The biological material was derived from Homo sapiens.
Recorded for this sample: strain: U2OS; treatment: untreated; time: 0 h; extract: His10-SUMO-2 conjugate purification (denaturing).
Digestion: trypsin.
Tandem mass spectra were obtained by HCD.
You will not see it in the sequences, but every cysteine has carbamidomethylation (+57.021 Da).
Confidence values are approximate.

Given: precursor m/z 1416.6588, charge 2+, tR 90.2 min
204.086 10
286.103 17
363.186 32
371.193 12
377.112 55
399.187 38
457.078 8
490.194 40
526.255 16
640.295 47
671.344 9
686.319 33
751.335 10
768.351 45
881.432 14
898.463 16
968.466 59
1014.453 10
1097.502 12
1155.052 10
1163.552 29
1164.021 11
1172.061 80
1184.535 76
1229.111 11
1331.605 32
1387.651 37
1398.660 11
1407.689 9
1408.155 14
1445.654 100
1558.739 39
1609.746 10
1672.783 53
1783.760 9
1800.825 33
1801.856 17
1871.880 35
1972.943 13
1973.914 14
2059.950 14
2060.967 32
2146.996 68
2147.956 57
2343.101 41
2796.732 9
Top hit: TDCLPVSSTAQNINFSESIQNYTDK
Est. probability: 0.99
Mods: only the fixed ones; Molecular formula: C119H186N32O46S; Calculated mass: 2831.2920 Da; Explained intensity: 80%; Protein: RecQ-like DNA helicase BLM (BLM, P54132); Position in protein: 605-629; Protein's organism: Homo sapiens; Observed mass: 2831.303 Da; Residues whose order the peaks leave open: T1-C3, P5-V6, T23-K25
Annotated peaks:
363.19  y3
526.26  y4
640.30  y5
768.35  y6
881.43  y7
968.47  y8
1097.50  y9
1184.54  y10
1331.61  y11
1445.65  y12
1558.74  y13
1672.78  y14
1800.83  y15
1871.88  y16
1972.94  y17
2059.95  y18
2147.00  y19
2343.10  y21
1172.06  y21++
377.11  b3
490.19  b4
686.32  b6
1387.65  b13
751.34  y6-NH3
1163.55  y21-NH3++
1014.45  b10-H2O
1408.16  precursor-NH3++
371.19  PVSS internal
2060.97  y18 iso1